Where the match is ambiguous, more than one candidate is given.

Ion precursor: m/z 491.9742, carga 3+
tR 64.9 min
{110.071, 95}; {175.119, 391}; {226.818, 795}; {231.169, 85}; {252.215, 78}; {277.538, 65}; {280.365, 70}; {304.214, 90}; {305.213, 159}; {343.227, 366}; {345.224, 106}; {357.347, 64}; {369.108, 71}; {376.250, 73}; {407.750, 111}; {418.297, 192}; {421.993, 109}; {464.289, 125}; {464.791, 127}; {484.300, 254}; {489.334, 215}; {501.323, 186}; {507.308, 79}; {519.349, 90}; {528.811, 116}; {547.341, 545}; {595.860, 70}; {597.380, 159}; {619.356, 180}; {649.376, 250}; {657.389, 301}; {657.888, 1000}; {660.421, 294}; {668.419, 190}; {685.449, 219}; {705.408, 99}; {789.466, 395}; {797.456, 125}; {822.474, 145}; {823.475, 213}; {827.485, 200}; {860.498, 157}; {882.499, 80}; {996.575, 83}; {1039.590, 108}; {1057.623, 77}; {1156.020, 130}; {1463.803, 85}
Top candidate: [+304.2071]-IEIEAIAVRR
Assignment confidence: 99%
Modifications: a TMTpro tag on the N-terminus
Formula: C59[13C]7H117N17[15N]2O18
Explained intensity: 47%
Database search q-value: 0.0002
Measured neutral mass: 1472.901 Da
Residues the ladder does not order: A7-R9
Peak annotations:
547.341  b2
789.466  b4
175.119  y1
343.227  y6++
660.421  b3
484.300  y4-NH3
685.449  y6
418.297  b1
668.419  y6-NH3
501.323  y4
305.213  tag ion
597.380  y5-NH3
860.498  b5
464.791  y8++ 13C
464.289  y8++
797.456  y7-NH3
528.811  y9++
407.750  y7++
1039.590  y9-NH3
519.349  a2

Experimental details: Peptides were produced with trypsin as the protease. The instrument in this experiment was Orbitrap Fusion Lumos.